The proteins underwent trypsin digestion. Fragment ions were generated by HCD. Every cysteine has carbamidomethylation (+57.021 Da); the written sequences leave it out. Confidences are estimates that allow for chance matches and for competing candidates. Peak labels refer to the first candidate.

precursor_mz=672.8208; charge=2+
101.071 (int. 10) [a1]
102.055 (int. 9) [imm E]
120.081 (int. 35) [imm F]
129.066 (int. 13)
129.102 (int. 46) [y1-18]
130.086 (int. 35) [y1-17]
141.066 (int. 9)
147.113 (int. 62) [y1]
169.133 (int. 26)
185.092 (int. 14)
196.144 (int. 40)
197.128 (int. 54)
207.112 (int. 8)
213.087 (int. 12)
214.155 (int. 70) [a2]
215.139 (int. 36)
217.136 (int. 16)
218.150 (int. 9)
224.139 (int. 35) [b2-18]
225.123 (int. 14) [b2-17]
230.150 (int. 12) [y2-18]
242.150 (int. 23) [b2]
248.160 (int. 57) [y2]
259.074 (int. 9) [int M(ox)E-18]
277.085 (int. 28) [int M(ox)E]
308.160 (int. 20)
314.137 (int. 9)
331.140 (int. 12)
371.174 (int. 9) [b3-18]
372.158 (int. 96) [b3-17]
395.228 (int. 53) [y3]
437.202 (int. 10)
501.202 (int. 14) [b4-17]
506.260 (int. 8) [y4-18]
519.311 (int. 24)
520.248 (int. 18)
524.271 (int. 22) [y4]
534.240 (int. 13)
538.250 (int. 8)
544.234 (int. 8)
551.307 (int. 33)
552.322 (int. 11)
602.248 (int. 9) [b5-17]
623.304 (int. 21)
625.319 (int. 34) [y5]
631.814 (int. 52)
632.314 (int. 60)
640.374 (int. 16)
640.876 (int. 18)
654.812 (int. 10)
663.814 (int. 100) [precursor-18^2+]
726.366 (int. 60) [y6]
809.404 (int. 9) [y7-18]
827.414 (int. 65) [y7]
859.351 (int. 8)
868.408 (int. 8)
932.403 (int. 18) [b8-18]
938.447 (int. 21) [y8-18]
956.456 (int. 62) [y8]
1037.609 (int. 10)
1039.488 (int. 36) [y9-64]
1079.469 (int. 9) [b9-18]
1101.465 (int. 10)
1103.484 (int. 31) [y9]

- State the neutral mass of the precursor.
  By the relation M = (m/z − 1.00728) × 2, M is 1343.627 Da.

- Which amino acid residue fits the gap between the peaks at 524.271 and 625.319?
  The difference is 101.048, which corresponds to threonine (T), residue mass 101.048.

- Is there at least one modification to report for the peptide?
  Yes, it has oxidation on M3.

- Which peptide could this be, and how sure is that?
  1. QLM(ox)ETTTEFTK, 0.99

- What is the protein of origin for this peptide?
  Coiled-coil domain-containing protein 90B, mitochondrial (CCDC90B, Q9GZT6), residues 187 to 197.

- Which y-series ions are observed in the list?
  y1, y2, y3, y4, y5, y6, y7, y8 and y9.

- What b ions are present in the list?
  b2.